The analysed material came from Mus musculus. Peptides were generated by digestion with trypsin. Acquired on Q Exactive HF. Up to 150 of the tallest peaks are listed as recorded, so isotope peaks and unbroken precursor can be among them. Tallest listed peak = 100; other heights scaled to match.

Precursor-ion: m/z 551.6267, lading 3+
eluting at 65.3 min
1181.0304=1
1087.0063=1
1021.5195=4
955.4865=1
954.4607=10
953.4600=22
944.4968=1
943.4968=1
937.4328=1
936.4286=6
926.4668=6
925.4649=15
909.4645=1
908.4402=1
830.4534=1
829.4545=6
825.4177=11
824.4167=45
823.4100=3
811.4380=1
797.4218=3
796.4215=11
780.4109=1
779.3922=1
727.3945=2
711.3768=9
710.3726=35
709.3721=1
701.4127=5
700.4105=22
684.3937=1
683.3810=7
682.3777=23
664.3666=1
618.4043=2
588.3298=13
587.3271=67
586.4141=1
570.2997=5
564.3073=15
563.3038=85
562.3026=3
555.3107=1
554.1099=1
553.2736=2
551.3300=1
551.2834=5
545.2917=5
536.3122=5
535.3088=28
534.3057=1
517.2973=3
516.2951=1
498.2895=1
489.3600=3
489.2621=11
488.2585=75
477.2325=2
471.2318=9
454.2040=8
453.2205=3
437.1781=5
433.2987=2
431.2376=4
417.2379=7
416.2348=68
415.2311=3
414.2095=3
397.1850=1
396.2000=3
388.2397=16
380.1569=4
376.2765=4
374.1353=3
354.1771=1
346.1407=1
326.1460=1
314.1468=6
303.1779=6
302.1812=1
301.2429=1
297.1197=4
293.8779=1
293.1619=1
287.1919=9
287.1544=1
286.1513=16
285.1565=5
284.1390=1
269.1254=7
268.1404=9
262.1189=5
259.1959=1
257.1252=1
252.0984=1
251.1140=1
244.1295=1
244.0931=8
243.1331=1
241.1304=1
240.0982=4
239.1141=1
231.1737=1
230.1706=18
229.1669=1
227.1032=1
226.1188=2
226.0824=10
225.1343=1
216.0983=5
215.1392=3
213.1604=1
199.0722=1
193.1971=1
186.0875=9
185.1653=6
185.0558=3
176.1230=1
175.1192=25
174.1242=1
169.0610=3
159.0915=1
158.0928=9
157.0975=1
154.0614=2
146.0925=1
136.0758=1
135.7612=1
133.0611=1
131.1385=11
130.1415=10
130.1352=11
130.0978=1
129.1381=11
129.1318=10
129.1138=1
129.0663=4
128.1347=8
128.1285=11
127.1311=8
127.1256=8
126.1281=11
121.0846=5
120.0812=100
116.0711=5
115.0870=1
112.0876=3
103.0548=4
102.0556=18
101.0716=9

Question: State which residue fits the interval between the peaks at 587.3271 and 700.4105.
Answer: They sit 113.0834 apart, and that matches leucine or isoleucine (L/I) (residue mass 113.0841).

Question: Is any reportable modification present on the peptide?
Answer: Yes, report a TMT 6/10/11-plex tag on the N-terminus.

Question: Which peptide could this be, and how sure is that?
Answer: [TMT6plex]-GEFFNELVGQQR
Confidence in the match: 0.99

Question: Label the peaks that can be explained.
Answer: {"101.0716": "imm(Q)", "102.0556": "imm(E)", "112.0876": "imm(R-NH3)", "120.0812": "imm(F)", "121.0846": "imm(F) isotope", "126.1281": "reporter ion", "127.1256": "reporter ion", "127.1311": "reporter ion", "128.1285": "reporter ion", "128.1347": "reporter ion", "129.1138": "imm(R)", "129.1318": "reporter ion", "129.1381": "reporter ion", "130.1352": "reporter ion", "130.1415": "reporter ion", "131.1385": "reporter ion", "157.0975": "int(VG)", "158.0928": "y1-NH3+", "175.1192": "y1+", "176.1230": "y1+ isotope", "185.1653": "int(LV-CO)", "186.0875": "int(GQ)", "213.1604": "int(LV)", "215.1392": "int(EL-CO)", "216.0983": "int(NE-CO)", "226.0824": "int(NE-H2O)", "230.1706": "cleaved tag", "231.1737": "cleaved tag isotope", "243.1331": "int(EL)", "244.0931": "int(NE)", "257.1252": "int(QQ)", "259.1959": "a1+", "262.1189": "int(FN)", "285.1565": "int(VGQ)", "286.1513": "y2-NH3+", "287.1544": "y2-NH3+ isotope", "287.1919": "b1+", "303.1779": "y2+", "314.1468": "int(GQQ)", "388.2397": "a2+", "414.2095": "y3-NH3+", "415.2311": "y7++", "416.2348": "b2+", "417.2379": "b2+ isotope", "431.2376": "y3+", "471.2318": "y4-NH3+", "488.2585": "y4+", "489.2621": "y4+ isotope", "535.3088": "a3+", "536.3122": "a3+ isotope", "545.2917": "b3-H2O+", "563.3038": "b3+", "564.3073": "b3+ isotope", "570.2997": "y5-NH3+", "587.3271": "y5+", "588.3298": "y5+ isotope", "682.3777": "a4+", "683.3810": "a4+ isotope", "700.4105": "y6+", "701.4127": "y6+ isotope", "710.3726": "b4+", "711.3768": "b4+ isotope", "796.4215": "a5+", "797.4218": "a5+ isotope", "811.4380": "y7-H2O+", "824.4167": "b5+", "825.4177": "b5+ isotope", "829.4545": "y7+", "830.4534": "y7+ isotope", "925.4649": "a6+", "926.4668": "a6+ isotope", "936.4286": "b6-NH3+", "937.4328": "b6-NH3+ isotope", "943.4968": "y8+", "944.4968": "y8+ isotope", "953.4600": "b6+", "954.4607": "b6+ isotope"}

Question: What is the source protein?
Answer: Integrin beta-1 (Itgb1, P09055), residues 229 to 240.

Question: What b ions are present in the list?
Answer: b1, b2, b3, b4, b5 and b6.

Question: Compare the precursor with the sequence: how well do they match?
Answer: Compared with the calculated m/z (551.6246), the error amounts to +3.7 ppm.

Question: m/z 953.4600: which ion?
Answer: m/z 953.4600: b6+, the first 6 residues (GEFFNE), charge 1+.